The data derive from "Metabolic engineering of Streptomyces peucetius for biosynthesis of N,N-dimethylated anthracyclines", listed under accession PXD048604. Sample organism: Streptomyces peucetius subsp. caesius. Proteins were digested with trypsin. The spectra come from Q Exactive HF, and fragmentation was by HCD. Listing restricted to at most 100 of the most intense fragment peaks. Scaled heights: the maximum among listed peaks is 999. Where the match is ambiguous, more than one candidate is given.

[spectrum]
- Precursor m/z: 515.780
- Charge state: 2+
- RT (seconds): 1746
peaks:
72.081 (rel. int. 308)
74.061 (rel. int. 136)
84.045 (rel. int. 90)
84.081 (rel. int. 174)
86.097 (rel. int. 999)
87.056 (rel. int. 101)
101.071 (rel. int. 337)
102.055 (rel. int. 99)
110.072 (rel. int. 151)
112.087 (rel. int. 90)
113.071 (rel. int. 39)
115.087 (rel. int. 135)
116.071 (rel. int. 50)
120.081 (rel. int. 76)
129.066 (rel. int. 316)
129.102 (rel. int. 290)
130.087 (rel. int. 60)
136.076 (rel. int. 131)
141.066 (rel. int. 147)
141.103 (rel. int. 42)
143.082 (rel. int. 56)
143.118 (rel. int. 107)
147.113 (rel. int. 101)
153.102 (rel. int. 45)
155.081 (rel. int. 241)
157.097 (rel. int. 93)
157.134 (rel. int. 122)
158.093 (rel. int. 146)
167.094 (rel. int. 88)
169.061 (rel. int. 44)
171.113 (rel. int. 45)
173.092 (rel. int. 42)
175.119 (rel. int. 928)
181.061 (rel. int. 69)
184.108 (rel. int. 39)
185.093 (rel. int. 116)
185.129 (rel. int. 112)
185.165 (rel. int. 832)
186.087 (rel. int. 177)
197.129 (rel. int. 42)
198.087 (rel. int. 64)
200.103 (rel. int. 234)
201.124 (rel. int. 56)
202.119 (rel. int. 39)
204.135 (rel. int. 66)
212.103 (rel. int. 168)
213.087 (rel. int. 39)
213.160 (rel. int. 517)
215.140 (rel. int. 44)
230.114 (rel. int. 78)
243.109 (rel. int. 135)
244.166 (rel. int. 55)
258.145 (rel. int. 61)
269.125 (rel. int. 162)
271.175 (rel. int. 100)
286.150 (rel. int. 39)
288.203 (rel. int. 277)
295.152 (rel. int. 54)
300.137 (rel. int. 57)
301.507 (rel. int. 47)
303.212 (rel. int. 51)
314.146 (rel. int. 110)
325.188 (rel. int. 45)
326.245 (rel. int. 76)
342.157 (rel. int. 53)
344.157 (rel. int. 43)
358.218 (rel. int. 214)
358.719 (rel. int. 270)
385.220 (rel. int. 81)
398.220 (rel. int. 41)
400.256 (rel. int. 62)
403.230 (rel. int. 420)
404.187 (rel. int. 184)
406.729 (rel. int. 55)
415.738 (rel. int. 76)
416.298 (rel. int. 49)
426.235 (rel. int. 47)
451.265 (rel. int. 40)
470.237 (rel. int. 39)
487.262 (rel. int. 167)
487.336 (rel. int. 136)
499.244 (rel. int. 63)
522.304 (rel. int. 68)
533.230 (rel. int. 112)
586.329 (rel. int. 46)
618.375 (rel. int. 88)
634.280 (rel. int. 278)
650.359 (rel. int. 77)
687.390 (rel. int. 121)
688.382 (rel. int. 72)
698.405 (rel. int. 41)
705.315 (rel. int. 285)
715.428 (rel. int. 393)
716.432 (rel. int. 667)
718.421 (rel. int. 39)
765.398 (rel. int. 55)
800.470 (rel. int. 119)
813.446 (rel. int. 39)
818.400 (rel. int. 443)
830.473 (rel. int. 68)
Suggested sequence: LVLATEGGDR 99%
Molecular formula: C43H75N13O16
Theoretical neutral mass: 1029.5455 Da
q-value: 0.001
Precursor neutral mass: 1029.545 Da
Explained peaks: [(72.081, "imm V"), (74.061, "imm T"), (84.045, "imm E-H2O"), (86.097, "imm L/I"), (102.055, "imm E"), (112.087, "imm R-NH3"), (158.093, "y1-NH3"), (175.119, "y1"), (185.165, "a2"), (213.160, "b2"), (326.245, "b3"), (344.157, "y7-H2O++"), (404.187, "y4"), (533.230, "y5"), (634.280, "y6"), (705.315, "y7"), (818.400, "y8")]